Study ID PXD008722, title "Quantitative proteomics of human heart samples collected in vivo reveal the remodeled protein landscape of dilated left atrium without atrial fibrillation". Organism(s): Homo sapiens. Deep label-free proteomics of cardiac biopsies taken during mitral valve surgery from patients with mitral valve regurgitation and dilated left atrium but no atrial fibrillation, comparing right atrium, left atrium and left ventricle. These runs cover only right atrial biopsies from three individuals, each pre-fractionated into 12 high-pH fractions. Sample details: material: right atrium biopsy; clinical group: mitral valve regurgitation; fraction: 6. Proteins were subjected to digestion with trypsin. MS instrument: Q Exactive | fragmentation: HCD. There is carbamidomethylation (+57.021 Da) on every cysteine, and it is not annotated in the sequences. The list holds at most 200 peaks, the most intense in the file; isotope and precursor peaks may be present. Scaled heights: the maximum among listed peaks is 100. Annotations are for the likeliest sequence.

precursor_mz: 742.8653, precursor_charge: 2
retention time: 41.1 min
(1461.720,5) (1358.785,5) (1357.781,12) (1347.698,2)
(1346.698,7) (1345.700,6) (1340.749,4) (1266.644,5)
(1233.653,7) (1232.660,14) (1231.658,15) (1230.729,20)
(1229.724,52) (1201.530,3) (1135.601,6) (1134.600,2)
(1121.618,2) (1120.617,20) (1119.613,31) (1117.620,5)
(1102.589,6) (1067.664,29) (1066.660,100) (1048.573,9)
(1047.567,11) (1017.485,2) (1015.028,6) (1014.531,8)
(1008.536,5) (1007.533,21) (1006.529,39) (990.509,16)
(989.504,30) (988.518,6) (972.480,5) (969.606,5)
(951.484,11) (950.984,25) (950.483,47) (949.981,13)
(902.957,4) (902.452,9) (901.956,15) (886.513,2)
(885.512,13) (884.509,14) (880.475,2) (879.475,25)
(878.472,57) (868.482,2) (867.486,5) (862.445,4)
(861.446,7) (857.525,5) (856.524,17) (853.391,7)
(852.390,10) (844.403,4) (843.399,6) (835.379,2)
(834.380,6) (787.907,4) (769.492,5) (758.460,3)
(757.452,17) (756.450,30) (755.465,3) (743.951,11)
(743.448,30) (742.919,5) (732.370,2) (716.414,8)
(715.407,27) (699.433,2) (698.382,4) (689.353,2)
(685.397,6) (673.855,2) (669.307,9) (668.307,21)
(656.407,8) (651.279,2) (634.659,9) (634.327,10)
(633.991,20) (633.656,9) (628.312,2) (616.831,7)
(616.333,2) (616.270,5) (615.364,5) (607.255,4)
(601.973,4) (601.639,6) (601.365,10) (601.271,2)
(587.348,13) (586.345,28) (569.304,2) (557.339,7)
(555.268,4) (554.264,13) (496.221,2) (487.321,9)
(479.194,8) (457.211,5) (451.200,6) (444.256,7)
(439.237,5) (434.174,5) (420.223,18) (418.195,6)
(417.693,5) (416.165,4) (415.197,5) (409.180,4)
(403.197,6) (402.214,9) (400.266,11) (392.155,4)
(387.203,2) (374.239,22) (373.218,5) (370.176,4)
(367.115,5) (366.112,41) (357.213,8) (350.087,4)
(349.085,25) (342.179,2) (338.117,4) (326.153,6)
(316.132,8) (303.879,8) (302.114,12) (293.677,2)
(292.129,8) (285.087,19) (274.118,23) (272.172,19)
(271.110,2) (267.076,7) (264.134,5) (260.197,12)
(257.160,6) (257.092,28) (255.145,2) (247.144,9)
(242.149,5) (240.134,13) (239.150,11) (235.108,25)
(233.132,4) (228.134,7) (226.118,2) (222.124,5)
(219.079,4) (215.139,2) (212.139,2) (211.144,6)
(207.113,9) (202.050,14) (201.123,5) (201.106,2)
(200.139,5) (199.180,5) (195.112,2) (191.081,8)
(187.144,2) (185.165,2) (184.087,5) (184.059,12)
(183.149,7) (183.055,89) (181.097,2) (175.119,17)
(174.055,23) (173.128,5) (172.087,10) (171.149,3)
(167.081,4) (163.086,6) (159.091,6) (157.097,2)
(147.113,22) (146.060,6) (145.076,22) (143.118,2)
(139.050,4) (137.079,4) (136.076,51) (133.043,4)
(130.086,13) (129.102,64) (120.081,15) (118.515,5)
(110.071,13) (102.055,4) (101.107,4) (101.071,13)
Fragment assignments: [(101.071, "immonium Q"), (101.107, "immonium K"), (129.102, "y1-H2O"), (130.086, "y1-NH3"), (136.076, "immonium Y"), (137.079, "immonium Y M+1"), (147.113, "y1"), (159.091, "immonium W"), (191.081, "a1"), (260.197, "y2"), (302.114, "b2-CH4SO"), (338.117, "a2"), (342.179, "internal NNL"), (357.213, "y3-NH3"), (366.112, "b2"), (367.115, "b2 M+1"), (374.239, "y3"), (392.155, "internal YNN"), (415.197, "b3-CH4SO"), (451.200, "a3"), (479.194, "b3"), (487.321, "y4"), (601.365, "y5"), (607.255, "b4"), (698.382, "y6-NH3"), (715.407, "y6"), (716.414, "y6 M+1"), (861.446, "y7-NH3"), (862.445, "y7-NH3 M+1"), (878.472, "y7"), (879.475, "y7 M+1"), (880.475, "y7 M+2"), (989.504, "y8-NH3"), (990.509, "y8-NH3 M+1"), (1006.529, "y8"), (1007.533, "y8 M+1"), (1008.536, "y8 M+2"), (1102.589, "y9-NH3"), (1119.613, "y9"), (1120.617, "y9 M+1"), (1121.618, "y9 M+2"), (1266.644, "y10")]
Top hit: W[Dioxidation]M[Oxidation]IQYNNLNLK
Confidence in the match: highly likely, 90%
Theoretical neutral mass: 1483.7129 Da
Matched intensity: 29%
Measured neutral mass: 1483.716 Da
Order not shown by the fragments: none